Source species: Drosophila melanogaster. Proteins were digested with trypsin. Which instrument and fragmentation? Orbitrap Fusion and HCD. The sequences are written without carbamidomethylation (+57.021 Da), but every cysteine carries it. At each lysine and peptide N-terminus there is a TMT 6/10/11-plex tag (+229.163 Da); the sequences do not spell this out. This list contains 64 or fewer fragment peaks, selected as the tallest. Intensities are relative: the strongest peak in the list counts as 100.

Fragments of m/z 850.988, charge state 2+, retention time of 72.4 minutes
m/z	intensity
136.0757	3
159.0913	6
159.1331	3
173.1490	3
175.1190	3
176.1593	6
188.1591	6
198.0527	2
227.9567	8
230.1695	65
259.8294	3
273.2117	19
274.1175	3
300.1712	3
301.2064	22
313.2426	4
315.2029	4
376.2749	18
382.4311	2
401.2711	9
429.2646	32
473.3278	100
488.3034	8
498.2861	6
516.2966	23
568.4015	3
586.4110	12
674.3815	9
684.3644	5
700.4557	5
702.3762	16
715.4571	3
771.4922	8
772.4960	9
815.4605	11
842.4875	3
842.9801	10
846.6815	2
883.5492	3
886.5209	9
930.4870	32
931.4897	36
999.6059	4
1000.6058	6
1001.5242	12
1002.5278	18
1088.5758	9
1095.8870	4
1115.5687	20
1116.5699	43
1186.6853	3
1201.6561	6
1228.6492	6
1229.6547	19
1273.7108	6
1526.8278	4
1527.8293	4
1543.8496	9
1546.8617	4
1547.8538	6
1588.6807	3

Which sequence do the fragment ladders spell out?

A neutral mass of 1699.961 Da follows from the precursor at m/z 850.988 with charge 2+.

Start at 19.018 (water plus a proton) and follow the y series from the C-terminus:
y1 376.2749: +357.2571 = K(+229.16)
y2 473.3278: +97.0529 = P
y3 586.4110: +113.0832 = L/I
y4 700.4557: +114.0447 = N
y5 771.4922: +71.0365 = A
y6 886.5209: +115.0287 = D
y7 999.6059: +113.0850 = L/I
MH+ exceeds the last y ion by 701.36, corresponding to residues left unassigned

Take a proton (1.007) as the start and read the b series from the N-terminus:
b1 301.2064: +300.1991 = A with the terminal +229.16
b2 429.2646: +128.0582 = Q
b3 516.2966: +87.0320 = S
b4 702.3762: +186.0796 = W
b5 815.4605: +113.0843 = L/I
b6 930.4870: +115.0265 = D
b7 1001.5242: +71.0372 = A
b8 1115.5687: +114.0445 = N
b9 1228.6492: +113.0805 = L/I
Delta mass, final b ion to full peptide (MH+ minus water): 454.31 = maybe K(+229.16) + P; order not shown

This spectrum was matched to AQSWLDANLPK, which has a computed mass of 1699.966 Da. Note that the steps do not separate L from I.

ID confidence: 0.99
Matched peaks: {"159.0913": "immonium W", "230.1695": "tag ion", "273.2117": "a1", "274.1175": "int SW", "300.1712": "int WL", "301.2064": "b1", "376.2749": "y1", "401.2711": "a2", "429.2646": "b2", "473.3278": "y2", "488.3034": "a3", "498.2861": "b3-H2O", "516.2966": "b3", "568.4015": "y3-H2O", "586.4110": "y3", "674.3815": "a4", "684.3644": "b4-H2O", "700.4557": "y4", "702.3762": "b4", "771.4922": "y5", "815.4605": "b5", "886.5209": "y6", "930.4870": "b6", "931.4897": "b6 isotope", "999.6059": "y7", "1001.5242": "b7", "1115.5687": "b8", "1228.6492": "b9"}